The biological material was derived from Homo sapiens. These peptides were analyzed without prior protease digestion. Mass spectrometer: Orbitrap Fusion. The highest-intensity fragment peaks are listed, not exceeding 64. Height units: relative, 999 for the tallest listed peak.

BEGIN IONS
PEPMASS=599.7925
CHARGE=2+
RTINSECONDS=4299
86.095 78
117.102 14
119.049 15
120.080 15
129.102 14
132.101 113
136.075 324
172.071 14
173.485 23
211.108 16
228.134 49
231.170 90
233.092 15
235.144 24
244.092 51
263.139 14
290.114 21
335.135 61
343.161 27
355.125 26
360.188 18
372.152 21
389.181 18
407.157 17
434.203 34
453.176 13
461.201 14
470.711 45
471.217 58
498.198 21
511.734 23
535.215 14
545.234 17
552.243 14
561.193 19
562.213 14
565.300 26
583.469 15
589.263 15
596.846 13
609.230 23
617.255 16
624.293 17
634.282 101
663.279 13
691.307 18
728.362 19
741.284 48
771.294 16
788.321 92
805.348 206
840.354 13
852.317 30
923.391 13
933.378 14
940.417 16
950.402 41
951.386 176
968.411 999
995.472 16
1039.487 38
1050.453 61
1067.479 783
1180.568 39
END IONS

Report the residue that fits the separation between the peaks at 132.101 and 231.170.
Gap: 99.069 | Match: valine (V) | Residue mass: 99.068

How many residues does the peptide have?
10 residues in total.

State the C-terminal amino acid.
Leucine or isoleucine (L/I)

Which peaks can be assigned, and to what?
mz,ion
86.095,immonium L/I
132.101,y1
136.075,immonium Y
172.071,GN internal
211.108,b2-NH3
228.134,b2
231.170,y2
235.144,YV-CO internal
244.092,QD internal
263.139,YV internal
335.135,YGN internal
343.161,b3
372.152,QDQ internal
407.157,DQY internal
434.203,GNYV internal
471.217,b4
498.198,YGNY internal
535.215,QDQY internal
565.300,y5
617.255,b5-NH3
634.282,b5
691.307,b6
728.362,y6
788.321,b7-NH3
805.348,b7
940.417,a8
950.402,b8-H2O
951.386,b8-NH3
968.411,b8
1039.487,a9
1050.453,b9-NH3
1067.479,b9

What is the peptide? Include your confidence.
{"VQDQYGNYVI": "99%"}

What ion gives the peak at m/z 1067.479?
The peak at m/z 1067.479 is b9: the first 9 residues (VQDQYGNYV), charge 1+.